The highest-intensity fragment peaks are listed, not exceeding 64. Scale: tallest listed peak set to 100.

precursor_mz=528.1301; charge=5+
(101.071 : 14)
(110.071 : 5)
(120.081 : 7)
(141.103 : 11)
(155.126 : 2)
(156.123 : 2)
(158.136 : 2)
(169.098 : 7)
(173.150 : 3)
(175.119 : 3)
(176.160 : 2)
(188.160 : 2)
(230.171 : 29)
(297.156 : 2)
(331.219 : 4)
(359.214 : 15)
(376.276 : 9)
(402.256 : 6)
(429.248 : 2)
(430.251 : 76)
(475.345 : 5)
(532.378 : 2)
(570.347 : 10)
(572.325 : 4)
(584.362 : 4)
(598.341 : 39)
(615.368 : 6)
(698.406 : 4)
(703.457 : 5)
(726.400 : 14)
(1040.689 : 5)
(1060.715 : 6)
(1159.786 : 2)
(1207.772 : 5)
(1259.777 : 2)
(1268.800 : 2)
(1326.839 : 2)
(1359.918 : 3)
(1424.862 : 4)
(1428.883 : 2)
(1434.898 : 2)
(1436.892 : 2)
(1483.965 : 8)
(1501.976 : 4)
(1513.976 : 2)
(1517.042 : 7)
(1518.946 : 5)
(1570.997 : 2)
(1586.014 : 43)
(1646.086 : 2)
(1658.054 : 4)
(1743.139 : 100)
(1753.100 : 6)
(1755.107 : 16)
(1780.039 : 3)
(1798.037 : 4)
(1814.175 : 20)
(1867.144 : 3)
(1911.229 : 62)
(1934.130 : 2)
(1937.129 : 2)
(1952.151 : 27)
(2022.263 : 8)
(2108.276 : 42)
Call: (tmt)-EAPAQPAPEK(tmt)VK(tmt)VEVK(tmt), probability 99%
Elemental formula: C109[13C]16H210N24[15N]4O32
Calculated monoisotopic mass: 2635.6084 Da
Precursor error: +2.2 ppm
Bond coverage: 13 of 15
Measured neutral mass: 2635.614 Da
Stretches of unproven order: P3-A4, V13-E14
Annotated peaks:
ion	m/z
imm Q	101.071
internal-AP-CO	141.103
internal-AP	169.098
cleaved tag	230.171
internal-PAQ	297.156
a1	331.219
b1	359.214
y1	376.276
a2	402.256
b2	430.251
y2	475.345
a4	570.347
internal-PEK(tmt)	584.362
b4	598.341
a5	698.406
y4	703.457
b5	726.400
internal-PEK(tmt)VK(tmt)	1040.689
y5	1060.715
y6	1159.786
y7	1517.042
y8	1646.086
y9	1743.139
y10	1814.175
y11	1911.229
y12-NH3	2022.263

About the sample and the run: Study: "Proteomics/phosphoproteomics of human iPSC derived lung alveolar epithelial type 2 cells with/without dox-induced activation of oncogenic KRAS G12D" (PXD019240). The sample was sourced from Homo sapiens. The sample: strain: iPSC line with NKX2-1 GFP and SFTPC tdTomato reporters; material: iPSC-derived alveolar epithelial type 2 cells; genotype: doxycycline-inducible KRAS G12D in AAVS1; extract: whole proteome; tmt mix: doxycycline vs vehicle. Protease: trypsin. Instrument for these spectra: Q Exactive HF-X. Peaks come from MaxQuant's processed lists, in which most multiply charged fragments are given as 1+.